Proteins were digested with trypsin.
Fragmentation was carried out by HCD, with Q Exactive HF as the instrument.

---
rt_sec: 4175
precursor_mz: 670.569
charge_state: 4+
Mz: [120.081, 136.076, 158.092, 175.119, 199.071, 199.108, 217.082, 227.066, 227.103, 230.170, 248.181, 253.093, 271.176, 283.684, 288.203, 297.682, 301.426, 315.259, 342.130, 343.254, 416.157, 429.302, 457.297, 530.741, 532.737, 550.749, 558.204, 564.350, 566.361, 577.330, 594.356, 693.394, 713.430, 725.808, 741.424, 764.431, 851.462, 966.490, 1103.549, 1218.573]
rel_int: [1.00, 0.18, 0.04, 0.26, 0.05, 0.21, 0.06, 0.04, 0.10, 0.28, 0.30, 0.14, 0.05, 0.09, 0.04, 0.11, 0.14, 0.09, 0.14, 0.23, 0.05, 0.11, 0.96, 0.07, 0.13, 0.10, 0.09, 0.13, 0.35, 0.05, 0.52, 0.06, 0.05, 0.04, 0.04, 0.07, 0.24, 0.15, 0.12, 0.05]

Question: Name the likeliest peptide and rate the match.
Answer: (tmt)-INHFPEDTDYDHDSAEYLLR
Estimated confidence: 99%

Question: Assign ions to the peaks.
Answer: 120.081 (immonium F), 136.076 (immonium Y), 158.092 (y1-NH3), 175.119 (y1), 199.071 (int DT-H2O), 199.108 (int PE-CO), 217.082 (int DT), 227.103 (int PE), 230.170 (tag ion), 253.093 (int DH), 271.176 (y2-NH3), 288.203 (y2), 297.682 (b3^2), 315.259 (a1), 342.130 (int PED), 343.254 (b1), 416.157 (int YDH), 429.302 (a2), 457.297 (b2), 558.204 (int PEDTD), 564.350 (y4), 566.361 (a3), 577.330 (b3-NH3), 594.356 (b3), 693.394 (y5), 713.430 (a4), 741.424 (b4), 764.431 (y6), 851.462 (y7), 966.490 (y8), 1103.549 (y9), 1218.573 (y10)

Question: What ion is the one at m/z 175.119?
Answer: The peak at m/z 175.119 is y1: the last residue (R), charge 1+.

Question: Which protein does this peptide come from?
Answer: Voltage-dependent calcium channel gamma-8 subunit (Cacng8, Q8VHW2), residues 103 to 122.